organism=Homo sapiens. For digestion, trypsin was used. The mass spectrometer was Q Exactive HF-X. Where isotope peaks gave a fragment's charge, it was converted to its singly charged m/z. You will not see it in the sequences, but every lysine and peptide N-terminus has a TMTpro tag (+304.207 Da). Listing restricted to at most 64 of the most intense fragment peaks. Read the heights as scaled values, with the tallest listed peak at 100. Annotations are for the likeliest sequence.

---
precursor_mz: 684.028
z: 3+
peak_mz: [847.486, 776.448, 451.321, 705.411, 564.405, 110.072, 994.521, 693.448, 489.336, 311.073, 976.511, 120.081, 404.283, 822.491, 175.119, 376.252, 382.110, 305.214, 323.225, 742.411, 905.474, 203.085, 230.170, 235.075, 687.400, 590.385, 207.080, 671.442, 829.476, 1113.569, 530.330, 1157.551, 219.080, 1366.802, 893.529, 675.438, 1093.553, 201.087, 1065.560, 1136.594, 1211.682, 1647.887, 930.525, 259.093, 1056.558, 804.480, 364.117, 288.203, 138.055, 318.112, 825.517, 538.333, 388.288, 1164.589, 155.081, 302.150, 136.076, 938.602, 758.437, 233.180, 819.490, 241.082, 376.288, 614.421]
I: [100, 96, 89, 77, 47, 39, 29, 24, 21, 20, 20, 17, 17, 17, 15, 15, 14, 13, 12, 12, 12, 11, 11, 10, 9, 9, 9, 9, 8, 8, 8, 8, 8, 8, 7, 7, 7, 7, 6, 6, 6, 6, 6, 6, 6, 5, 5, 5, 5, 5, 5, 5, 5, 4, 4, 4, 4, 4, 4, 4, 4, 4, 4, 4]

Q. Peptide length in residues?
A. Number of residues: 13.

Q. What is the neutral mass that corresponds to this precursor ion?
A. 2049.062 Da, calculated as (m/z − 1.00728) × 3.

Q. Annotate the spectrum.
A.
- 451.321: y1
- 564.405: y2
- 693.448: y3
- 822.491: y4
- 893.529: y5
- 1056.558: y6
- 376.252: b1
- 489.336: b2
- 590.385: b3
- 705.411: b4
- 776.448: b5
- 847.486: b6
- 994.521: b7
- 1157.551: b8
- 675.438: y3-H2O
- 804.480: y4-H2O
- 687.400: b4-H2O
- 758.437: b5-H2O
- 829.476: b6-H2O
- 930.525: b7-CH4SO
- 976.511: b7-H2O
- 1093.553: b8-CH4SO
- 1164.589: b9-CH4SO
- 819.490: a6
- 201.087: internal AE
- 207.080: internal M(diox)A-CO
- 219.080: internal AM(ox)
- 235.075: internal M(diox)A
- 241.082: internal EE-H2O
- 259.093: internal EE
- 311.073: internal M(ox)M(diox)
- 364.117: internal M(diox)AE
- 382.110: internal AM(ox)M(diox)
- 305.214: tag ion

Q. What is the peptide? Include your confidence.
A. AITDAAM(ox)M(diox)AEELK (90%)

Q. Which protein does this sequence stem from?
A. Myosin-2 (MYH2, Q9UKX2), residues 1764 to 1776; number of other genes with the same peptide: 8.

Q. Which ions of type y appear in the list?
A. y1, y2, y3, y4, y5 and y6.